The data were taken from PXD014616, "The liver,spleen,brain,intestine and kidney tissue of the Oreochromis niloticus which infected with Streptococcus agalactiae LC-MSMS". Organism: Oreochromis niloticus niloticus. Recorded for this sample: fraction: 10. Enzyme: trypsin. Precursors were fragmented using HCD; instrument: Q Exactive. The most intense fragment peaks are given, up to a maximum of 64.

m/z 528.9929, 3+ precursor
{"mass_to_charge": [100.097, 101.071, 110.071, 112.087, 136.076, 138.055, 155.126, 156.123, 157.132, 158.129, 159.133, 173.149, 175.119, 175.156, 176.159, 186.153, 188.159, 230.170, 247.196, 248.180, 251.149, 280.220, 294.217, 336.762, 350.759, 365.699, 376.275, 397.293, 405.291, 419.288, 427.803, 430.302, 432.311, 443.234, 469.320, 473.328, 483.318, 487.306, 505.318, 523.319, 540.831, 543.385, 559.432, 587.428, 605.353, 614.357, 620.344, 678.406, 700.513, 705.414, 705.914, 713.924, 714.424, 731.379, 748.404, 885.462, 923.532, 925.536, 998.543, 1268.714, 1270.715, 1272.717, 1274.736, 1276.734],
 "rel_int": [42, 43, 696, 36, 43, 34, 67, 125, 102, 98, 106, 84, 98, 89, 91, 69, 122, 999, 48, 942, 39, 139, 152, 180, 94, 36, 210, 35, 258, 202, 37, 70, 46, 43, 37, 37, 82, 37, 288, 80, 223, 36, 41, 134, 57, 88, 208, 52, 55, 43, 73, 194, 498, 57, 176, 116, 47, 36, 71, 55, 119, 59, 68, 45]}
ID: [TMT6plex]-K[TMT6plex]LHQDEK[TMT6plex] (0.99)
Chemical formula: C62[13C]12H124N15[15N]3O19
Error: -2.2 ppm
Matched intensity: 48%
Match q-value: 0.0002
Organism: Oreochromis niloticus
Neutral mass: 1583.957 Da
Assignments: 101.071 = Imm-Q, 110.071 = Imm-H, 230.170 = whole tag, 294.217 = b1²⁺, 350.759 = b2²⁺, 365.699 = y4-H2O²⁺, 376.275 = y1, 419.288 = b3²⁺, 443.234 = y5²⁺, 483.318 = b4²⁺, 487.306 = y2-H2O, 505.318 = y2, 523.319 = precursor-NH3³⁺, 540.831 = b5²⁺, 559.432 = a1, 587.428 = b1, 605.353 = b6²⁺, 620.344 = y3, 700.513 = b2, 731.379 = y4-NH3, 748.404 = y4, 885.462 = y5, 998.543 = y6